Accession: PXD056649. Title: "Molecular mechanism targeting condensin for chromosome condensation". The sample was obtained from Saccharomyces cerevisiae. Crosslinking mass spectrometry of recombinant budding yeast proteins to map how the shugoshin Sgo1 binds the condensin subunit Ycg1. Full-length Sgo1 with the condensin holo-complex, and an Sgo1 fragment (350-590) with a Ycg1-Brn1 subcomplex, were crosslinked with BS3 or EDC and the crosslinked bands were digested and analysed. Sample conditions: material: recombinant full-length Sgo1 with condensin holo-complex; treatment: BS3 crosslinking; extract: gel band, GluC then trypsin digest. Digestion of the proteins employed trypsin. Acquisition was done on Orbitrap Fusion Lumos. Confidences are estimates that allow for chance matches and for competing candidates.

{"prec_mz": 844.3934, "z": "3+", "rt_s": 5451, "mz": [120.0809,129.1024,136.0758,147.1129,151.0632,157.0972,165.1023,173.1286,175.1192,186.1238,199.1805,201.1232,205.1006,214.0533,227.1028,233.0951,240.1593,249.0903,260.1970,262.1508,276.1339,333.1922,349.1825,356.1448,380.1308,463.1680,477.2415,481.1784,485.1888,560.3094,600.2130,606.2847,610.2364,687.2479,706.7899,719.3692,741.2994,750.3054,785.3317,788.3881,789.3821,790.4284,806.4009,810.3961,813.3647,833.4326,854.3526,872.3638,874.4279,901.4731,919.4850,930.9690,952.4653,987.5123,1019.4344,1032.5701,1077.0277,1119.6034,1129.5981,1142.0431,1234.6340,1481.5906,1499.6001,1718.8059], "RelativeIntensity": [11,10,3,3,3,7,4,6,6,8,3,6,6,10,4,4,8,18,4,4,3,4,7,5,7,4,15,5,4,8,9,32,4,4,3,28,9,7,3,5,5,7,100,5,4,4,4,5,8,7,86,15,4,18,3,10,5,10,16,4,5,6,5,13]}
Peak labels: y1 +R 175.1192; y2 +S 262.1508; y3 +S 349.1825; y4 +Q 477.2415; y5 +E 606.2847; y6 +L 719.3692; y7 +S 806.4009; y8 +L 919.4850; y9 +I 1032.5701; y10 +S 1119.6034; y10++ 560.3094; y11 +D 1234.6340; y15 1718.8059; y17++ +GK 952.4653; y20++ +MTF 1142.0431; b2 +TM[Oxidation] 249.0903; b3 +M 380.1308; b4 +T 481.1784; b7 +FGK 813.3647; b12++ 706.7899; b13 +S 1499.6001; b13++ 750.3054; y7-H2O 788.3881; y8-H2O 901.4731; b4-H2O 463.1680; b5-H2O 610.2364; b13-H2O 1481.5906; b13-H2O++ 741.2994; SI-CO internal 173.1286; GK internal 186.1238; SI internal 201.1232; MT-CO internal 205.1006; PE internal 227.1028; MT internal 233.0951; FGK internal 333.1922; PEE internal 356.1448; PEEE internal 485.1888; PEEED internal 600.2130; PEEEDS internal 687.2479; imm(F) 120.0809
Leading candidate: TM[Oxidation]MTFGKPEEEDSILSLEQSSR
Certainty: fairly high
Runners-up: TMM[Oxidation]TFGKPEEEDSILSLEQSSR, very low
Molecular formula: C105H171N27O41S2
Bonds covered: 16 of 21
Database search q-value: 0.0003
From protein: Condensin complex subunit 1 (YCS4, Q06156)
Residues: 818-839
Measured neutral mass: 2530.158 Da
Order not shown by the fragments: T1-M2, G6-K7, P8-E11